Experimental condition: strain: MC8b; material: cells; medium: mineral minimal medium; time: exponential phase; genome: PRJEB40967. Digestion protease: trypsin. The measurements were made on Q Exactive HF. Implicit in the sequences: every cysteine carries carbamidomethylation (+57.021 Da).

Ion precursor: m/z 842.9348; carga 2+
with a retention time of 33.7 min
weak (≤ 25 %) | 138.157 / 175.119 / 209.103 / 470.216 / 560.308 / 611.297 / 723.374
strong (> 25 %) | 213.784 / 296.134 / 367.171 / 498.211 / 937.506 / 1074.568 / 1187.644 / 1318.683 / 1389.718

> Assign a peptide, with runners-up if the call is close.
TGHAMLHTLYGQSLR
Match confidence: high, 99%
Competing matches: -

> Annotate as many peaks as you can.
y1 at 175.119, y5 at 560.308, y6 at 723.374, y8 at 937.506, y9 at 1074.568, y10 at 1187.644, y11 at 1318.683, y12 at 1389.718, b3 at 296.134, b4 at 367.171, b5 at 498.211, b6 at 611.297, a5 at 470.216, internal HA at 209.103

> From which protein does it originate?
Succinate dehydrogenase flavoprotein subunit (SAMN04488557_3287, A0A1I7NSN5, Hyphomicrobium facile), residues 163 to 177 (not unique: other genes encoding it, 1).

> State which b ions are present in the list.
b3, b4, b5 and b6.